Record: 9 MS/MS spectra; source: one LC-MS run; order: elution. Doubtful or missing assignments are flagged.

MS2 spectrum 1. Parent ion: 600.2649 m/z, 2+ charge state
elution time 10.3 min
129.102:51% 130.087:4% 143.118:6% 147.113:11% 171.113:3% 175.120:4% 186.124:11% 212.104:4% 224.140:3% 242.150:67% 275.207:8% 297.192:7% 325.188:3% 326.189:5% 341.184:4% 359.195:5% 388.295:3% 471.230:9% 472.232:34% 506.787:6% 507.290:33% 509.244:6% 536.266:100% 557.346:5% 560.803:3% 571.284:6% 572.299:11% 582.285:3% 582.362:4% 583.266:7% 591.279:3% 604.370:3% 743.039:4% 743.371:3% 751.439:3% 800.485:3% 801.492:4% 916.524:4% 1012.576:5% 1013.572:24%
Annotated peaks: nothing assigned
First choice: no reliable match
Precursor neutral mass: 1198.515 Da

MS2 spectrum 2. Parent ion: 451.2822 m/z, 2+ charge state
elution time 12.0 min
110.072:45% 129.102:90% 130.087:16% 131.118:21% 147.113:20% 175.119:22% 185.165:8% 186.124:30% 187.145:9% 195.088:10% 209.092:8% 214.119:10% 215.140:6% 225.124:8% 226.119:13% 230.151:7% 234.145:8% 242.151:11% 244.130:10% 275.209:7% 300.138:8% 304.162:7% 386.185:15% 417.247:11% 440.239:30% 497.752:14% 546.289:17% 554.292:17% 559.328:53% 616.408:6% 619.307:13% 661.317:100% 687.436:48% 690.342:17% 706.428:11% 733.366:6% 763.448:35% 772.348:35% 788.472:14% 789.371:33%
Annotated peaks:
147.11	y1+ +K
559.33	y5+
788.47	y7+ +TK
215.14	b2+ +LT
129.10	y1-H2O+
130.09	y1-NH3+
187.15	a2+
First choice: LTKPAMIK - 70%
Precursor neutral mass: 900.550 Da
Looks chimeric with: LQDEIER [z=2] - y1+ 175.12, b2+ 242.15, y2+ 304.16, y3+ 417.25, y4+ 546.29, y5+ 661.32, y6+ 789.37

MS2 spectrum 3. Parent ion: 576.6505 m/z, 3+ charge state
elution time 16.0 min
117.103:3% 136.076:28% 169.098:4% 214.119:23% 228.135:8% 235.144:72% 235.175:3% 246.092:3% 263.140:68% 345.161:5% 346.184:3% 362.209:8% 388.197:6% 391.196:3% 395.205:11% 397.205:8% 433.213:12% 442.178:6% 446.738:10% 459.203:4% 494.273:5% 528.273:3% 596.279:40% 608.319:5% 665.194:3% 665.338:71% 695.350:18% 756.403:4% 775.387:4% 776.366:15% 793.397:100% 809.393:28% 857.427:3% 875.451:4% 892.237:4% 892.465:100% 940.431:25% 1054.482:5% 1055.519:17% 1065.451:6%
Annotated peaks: nothing assigned
First choice: unidentified
Precursor neutral mass: 1726.930 Da
Some peaks fit a peptide that may have been co-isolated: VNMNVYSNGR [z=2] - b2+ 214.12, b3+ 345.16, y3+ 346.18, y4+ 433.21, b4+ 459.20, y5+ 596.28, y6+ 695.35, y7+ 809.39, y8+ 940.43

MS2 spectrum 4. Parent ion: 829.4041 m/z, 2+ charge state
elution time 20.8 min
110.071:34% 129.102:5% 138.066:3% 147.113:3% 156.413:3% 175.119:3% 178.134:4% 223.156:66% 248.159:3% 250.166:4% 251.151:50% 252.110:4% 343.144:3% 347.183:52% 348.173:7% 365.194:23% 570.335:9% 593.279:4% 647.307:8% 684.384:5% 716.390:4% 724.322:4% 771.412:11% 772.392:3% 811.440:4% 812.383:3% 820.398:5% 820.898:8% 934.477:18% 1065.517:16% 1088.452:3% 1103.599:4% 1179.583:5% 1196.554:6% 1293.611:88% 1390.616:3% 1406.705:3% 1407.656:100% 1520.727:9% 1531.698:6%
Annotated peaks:
147.11	y1+ +K
934.48	y7+
1407.66	y11+
1520.73	y12+ +I
251.15	b2+ +HI
724.32	b6+
593.28	b10++
129.10	y1-H2O+
1390.62	y11-NH3+
223.16	a2+
820.40	parent-H2O++
110.07	imm(H)
820.90	parent-H2O++ 13C
First choice: HISEQEFSGK[Acetyl]YYK - 50%
Precursor neutral mass: 1656.794 Da

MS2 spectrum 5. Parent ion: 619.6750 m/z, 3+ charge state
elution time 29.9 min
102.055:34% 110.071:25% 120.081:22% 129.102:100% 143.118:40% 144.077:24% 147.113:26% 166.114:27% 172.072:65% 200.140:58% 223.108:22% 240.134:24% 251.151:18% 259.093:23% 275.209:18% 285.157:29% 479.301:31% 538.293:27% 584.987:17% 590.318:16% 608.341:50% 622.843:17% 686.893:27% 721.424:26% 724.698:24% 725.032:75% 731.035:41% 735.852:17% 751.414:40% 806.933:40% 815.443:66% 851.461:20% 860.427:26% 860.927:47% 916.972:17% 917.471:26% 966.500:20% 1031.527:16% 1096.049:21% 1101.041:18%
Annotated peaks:
166.11	y2++ +RR
622.84	y10++
686.89	y11++ +K
751.41	y12++ +E
815.44	y13++ +Q
806.93	y13-NH3++
200.14	a2+
102.06	imm(E)
First choice: NIQEKLNDLIMVDRR - 90%
Modified residues: none; Chemical formula: C78H137N25O25S; Monoisotopic mass: 1855.9938 Da; Backbone bonds with an ion: 5 of 14; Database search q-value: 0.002; Protein match: Putative transricptional regulator (MMP1100, Q6LY91); Protein positions: 98-112; Taxon: Methanococcus maripaludis; Precursor neutral mass: 1856.003 Da
Looks chimeric with: NGIEEVIHIKMEDDEIEGFKK [z=4] - y1+ 147.11, b2+ 172.07, y2+ 275.21, b3+ 285.16, y4+ 479.30, y5+ 608.34, y6+ 721.42

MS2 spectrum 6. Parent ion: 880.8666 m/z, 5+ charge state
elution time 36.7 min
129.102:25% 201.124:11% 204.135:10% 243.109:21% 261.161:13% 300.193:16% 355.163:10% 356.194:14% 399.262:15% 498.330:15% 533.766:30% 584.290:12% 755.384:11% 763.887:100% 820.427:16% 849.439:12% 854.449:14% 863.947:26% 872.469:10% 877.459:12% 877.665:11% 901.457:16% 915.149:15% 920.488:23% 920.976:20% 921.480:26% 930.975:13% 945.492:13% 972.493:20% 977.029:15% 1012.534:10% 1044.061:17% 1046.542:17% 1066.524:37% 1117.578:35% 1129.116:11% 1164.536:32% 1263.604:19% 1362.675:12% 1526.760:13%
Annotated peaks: nothing assigned
First choice: unassigned
Precursor neutral mass: 4399.297 Da

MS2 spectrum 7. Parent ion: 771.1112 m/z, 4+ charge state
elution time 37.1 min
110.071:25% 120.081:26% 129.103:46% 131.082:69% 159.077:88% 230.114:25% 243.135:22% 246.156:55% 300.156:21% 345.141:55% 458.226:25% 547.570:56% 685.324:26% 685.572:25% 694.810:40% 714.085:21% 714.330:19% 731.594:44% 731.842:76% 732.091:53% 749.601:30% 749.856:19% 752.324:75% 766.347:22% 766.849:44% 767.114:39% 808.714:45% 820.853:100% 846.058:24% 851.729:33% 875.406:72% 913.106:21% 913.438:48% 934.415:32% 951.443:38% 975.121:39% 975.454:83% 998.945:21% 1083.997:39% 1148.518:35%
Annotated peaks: nothing assigned
First choice: not identified
Precursor neutral mass: 3080.416 Da

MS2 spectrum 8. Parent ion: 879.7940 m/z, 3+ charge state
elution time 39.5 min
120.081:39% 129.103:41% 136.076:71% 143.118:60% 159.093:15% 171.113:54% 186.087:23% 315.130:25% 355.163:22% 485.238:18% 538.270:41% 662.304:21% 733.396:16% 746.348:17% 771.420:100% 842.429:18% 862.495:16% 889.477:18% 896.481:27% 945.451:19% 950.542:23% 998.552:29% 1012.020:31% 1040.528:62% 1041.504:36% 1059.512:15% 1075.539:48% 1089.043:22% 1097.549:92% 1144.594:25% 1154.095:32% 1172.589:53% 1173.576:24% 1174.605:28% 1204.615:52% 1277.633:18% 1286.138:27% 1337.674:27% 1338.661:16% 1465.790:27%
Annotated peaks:
771.42	y7+
998.55	y9+ +NI
1465.79	y13+
733.40	y13++
662.30	b5+
1059.51	b9+
1172.59	b10+ +I
1041.50	b9-H2O+
1144.59	a10+
355.16	int. PEQ
120.08	imm(F)
159.09	imm(W)
First choice: WGRFDPNVSIPEQINIPAPMLSR - 60%
Precursor neutral mass: 2636.360 Da
Looks chimeric with: AVANEAGANFYTINGPEIMSKYVGETEENLRK [z=4] - b2+ 171.11, b5+ 485.24, y7+ 889.48, b10+ 945.45, y9+ 1075.54, y10+ 1174.61, y11+ 1337.67

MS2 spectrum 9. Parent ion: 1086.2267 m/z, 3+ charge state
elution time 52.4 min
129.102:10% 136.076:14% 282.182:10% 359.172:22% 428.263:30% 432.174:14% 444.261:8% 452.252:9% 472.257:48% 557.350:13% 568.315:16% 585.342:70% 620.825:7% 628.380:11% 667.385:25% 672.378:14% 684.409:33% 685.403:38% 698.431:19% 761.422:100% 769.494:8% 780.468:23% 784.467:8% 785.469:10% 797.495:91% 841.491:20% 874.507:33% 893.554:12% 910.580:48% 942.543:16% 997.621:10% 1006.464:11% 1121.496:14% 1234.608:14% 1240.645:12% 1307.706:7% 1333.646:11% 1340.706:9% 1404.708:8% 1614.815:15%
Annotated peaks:
1006.46	y10+
1121.50	y11+ +D
1333.65	y13+ +VL
1614.82	y16+ +PIA
1240.65	b12+
620.83	b12++
129.10	y1-H2O+
First choice: LADIEAEAKEAVVMTAPIAVLDSEASLDAADK - 50%; or LAEIDAEAKEAVVMTAPIAVLDSEASLDAADK - 10%
Precursor neutral mass: 3255.658 Da

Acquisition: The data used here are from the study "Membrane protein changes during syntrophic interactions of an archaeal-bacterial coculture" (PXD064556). Species listed for the study: Nitratidesulfovibrio vulgaris str. Hildenborough and Methanococcus maripaludis S2. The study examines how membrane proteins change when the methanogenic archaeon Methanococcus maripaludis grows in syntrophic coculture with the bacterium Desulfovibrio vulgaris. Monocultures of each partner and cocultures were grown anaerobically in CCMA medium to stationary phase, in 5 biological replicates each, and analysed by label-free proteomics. Cleaved with trypsin. Spectra were acquired by HCD fragmentation; the instrument was Orbitrap Exploris 480.